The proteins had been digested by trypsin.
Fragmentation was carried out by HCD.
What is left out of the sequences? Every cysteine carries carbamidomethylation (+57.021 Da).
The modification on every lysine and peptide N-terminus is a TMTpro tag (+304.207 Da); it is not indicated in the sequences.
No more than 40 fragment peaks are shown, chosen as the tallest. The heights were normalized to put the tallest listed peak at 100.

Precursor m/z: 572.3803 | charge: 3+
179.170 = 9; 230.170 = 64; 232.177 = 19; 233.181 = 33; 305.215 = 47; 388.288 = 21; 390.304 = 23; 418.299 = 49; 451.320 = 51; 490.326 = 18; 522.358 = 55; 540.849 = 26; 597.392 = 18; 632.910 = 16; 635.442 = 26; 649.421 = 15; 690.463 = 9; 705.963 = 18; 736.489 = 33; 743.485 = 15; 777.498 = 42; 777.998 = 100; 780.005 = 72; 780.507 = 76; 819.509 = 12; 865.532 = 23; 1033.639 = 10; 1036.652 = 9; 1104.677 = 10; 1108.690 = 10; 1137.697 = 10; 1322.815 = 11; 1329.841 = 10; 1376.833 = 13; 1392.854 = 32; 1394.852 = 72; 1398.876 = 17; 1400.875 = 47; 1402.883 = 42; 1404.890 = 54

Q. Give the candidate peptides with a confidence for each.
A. LKETLAK (confidence 0.90); alternatively LEKTLAK (confidence 0.05)

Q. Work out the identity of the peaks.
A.
- 305.215: whole tag
- 390.304: a1+
- 418.299: b1+
- 451.320: y1+
- 490.326: b3++
- 522.358: y2+
- 540.849: b4++
- 597.392: b5++
- 632.910: b6++
- 635.442: y3+
- 649.421: y6++
- 736.489: y4+
- 865.532: y5+

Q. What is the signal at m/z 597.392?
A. For m/z 597.392, the assignment is b5++: the first 5 residues (LKETL), charge 2+.

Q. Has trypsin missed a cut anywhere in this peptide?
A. Missed cleavage count: 1; located after K2.

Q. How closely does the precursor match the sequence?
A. Using the theoretical m/z of 572.3798, one obtains an error of +0.9 ppm.